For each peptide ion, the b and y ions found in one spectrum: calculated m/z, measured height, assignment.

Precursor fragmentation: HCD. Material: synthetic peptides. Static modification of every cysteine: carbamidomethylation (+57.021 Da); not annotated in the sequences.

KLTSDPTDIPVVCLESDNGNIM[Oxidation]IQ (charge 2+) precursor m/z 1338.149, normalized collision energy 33
147.076: 15.3 <y1>
242.186: 4.1 <b2>
260.160: 24.0 <y2>
343.234: 5.8 <b3>
407.196: 46.6 <y3>
430.266: 4.1 <b4>
520.280: 8.9 <y4>
545.293: 59.1 <b5>
633.851: 0.5 <b12^2>
691.344: 3.0 <y6>
713.866: 0.9 <b13^2>
743.393: 7.0 <b7>
805.387: 4.5 <y7>
834.929: 0.8 <b15^2>
858.420: 38.3 <b8>
920.414: 1.7 <y8>
971.504: 100.0 <b9>
1007.446: 4.3 <y9>
1021.491: 1.5 <b19^2>
1068.557: 2.2 <b10>
1078.512: 1.4 <b20^2>
1135.054: 2.4 <b21^2>
1136.489: 1.4 <y10>
1167.626: 14.0 <b11>
1208.572: 0.9 <b22^2>
1249.573: 1.5 <y11>
1266.694: 13.2 <b12>

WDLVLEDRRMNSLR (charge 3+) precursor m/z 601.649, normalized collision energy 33
175.119: 32.0 <y1>
288.203: 1.6 <y2>
302.114: 34.0 <b2>
375.235: 2.0 <y3>
388.713: 9.7 <y6^2>
415.198: 20.1 <b3>
466.764: 100.0 <y7^2>
489.278: 4.0 <y4>
514.264: 6.3 <b8^2>
514.266: 6.3 <b4>
524.277: 8.5 <y8^2>
588.799: 3.3 <y9^2>
592.315: 4.2 <b9^2>
620.318: 6.7 <y5>
627.350: 2.1 <b5>
645.341: 8.3 <y10^2>
694.875: 8.3 <y11^2>
714.856: 1.5 <b11^2>
751.417: 10.8 <y12^2>
758.372: 5.4 <b12^2>
776.420: 2.6 <y6>
808.930: 11.3 <y13^2>
814.914: 4.0 <b13^2>
871.420: 3.3 <b7>
932.521: 1.0 <y7>

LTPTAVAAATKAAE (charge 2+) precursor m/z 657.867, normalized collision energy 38
148.060: 77.5 <y1>
215.139: 78.6 <b2>
219.098: 44.2 <y2>
290.135: 10.3 <y3>
312.192: 2.6 <b3>
366.698: 1.2 <y8^2>
416.232: 1.3 <y9^2>
418.230: 100.0 <y4>
484.277: 11.3 <b5>
502.275: 0.8 <y11^2>
513.303: 1.8 <b11^2>
519.277: 67.8 <y5>
550.801: 13.5 <y12^2>
583.345: 7.6 <b6>
590.314: 46.9 <y6>
601.325: 0.8 <y13^2>
654.382: 1.7 <b7>
661.352: 53.8 <y7>
725.419: 0.7 <b8>
732.389: 75.5 <y8>
796.456: 1.6 <b9>
831.457: 27.1 <y9>
902.494: 30.7 <y10>
1003.542: 20.0 <y11>
1096.636: 1.5 <b12>
1100.595: 13.5 <y12>
1201.642: 1.0 <y13>

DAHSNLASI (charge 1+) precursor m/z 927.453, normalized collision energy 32
324.130: 100.0 <b3>
411.162: 54.1 <b4>
525.205: 79.0 <b5>
638.289: 70.2 <b6>
709.326: 43.4 <b7>

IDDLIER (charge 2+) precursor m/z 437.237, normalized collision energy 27
175.119: 31.8 <y1>
229.118: 30.5 <b2>
304.162: 11.7 <y2>
344.145: 21.7 <b3>
380.695: 4.7 <y6^2>
417.246: 32.9 <y3>
530.330: 19.6 <y4>
570.313: 6.4 <b5>
645.357: 77.2 <y5>
760.384: 100.0 <y6>

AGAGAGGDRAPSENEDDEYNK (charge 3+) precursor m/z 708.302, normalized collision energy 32
129.066: 26.5 <b2>
147.113: 6.7 <y1>
200.103: 13.4 <b3>
257.124: 25.5 <b4>
261.156: 20.8 <y2>
328.162: 8.2 <b5>
424.219: 11.1 <y3>
553.262: 9.9 <y4>
668.289: 11.0 <y5>
670.268: 4.6 <y11^2>
783.316: 9.4 <y6>
783.837: 8.8 <y13^2>
841.350: 7.4 <y14^2>
869.861: 15.1 <y15^2>
898.372: 100.0 <y16^2>
912.358: 4.8 <y7>
933.890: 33.9 <y17^2>
962.401: 52.3 <y18^2>
997.920: 11.0 <y19^2>
1026.401: 14.6 <y8>
1026.431: 14.6 <y20^2>

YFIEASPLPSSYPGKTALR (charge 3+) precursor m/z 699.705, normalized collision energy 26
288.203: 1.1 <y2>
311.139: 84.2 <b2>
371.732: 4.7 <y7^2>
424.223: 15.6 <b3>
460.288: 1.4 <y4>
553.266: 9.5 <b4>
588.822: 68.2 <y11^2>
624.303: 7.0 <b5>
645.364: 8.5 <y12^2>
693.891: 86.3 <y13^2>
711.335: 5.1 <b6>
737.407: 76.4 <y14^2>
742.457: 16.5 <y7>
772.925: 72.1 <y15^2>
837.446: 85.7 <y16^2>
893.989: 100.0 <y17^2>
905.520: 5.3 <y8>
921.472: 2.2 <b8>
967.523: 7.9 <y18^2>
992.552: 1.7 <y9>
1079.584: 1.9 <y10>
1176.637: 32.6 <y11>
1386.774: 1.8 <y13>

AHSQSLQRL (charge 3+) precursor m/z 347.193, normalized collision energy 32
132.102: 17.8 <y1>
209.103: 60.6 <b2>
288.203: 12.3 <y2>
296.135: 19.9 <b3>
416.262: 100.0 <y3>
424.194: 8.6 <b4>
511.226: 9.4 <b5>
529.346: 15.6 <y4>